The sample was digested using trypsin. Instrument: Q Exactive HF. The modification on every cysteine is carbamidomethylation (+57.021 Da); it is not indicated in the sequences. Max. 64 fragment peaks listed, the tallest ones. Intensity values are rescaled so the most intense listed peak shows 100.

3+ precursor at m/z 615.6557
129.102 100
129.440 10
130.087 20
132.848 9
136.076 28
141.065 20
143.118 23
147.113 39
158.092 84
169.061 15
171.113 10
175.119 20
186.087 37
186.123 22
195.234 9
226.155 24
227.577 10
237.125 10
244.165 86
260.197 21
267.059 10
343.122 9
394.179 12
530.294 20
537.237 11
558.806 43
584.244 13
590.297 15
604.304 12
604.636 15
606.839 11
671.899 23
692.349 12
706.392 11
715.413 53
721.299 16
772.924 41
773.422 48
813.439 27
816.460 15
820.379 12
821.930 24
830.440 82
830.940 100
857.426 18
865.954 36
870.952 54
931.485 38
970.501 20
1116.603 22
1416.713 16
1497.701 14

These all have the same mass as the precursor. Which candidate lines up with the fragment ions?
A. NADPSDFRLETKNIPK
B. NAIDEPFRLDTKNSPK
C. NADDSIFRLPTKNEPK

Answer: C
Matched b and y ions per candidate: 6 for A, 5 for B and 9 for C.

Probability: 0.99
Assignments:
y(1) 147.113
y(2) 244.165
y(7) 813.439
y(11) 2+ 671.899
y(12) 2+ 715.413
y(13) 2+ 772.924
y(14) 2+ 830.440
y(15) 2+ 865.954
b(2) 186.087
y(1)-H2O 129.102
y(1)-NH3 130.087
y(2)-H2O 226.155
y(10)-NH3 2+ 606.839
y(14)-NH3 2+ 821.930
b(2)-NH3 169.061
a(2) 158.092
y(13) 2+ isotope 773.422
y(14) 2+ isotope 830.940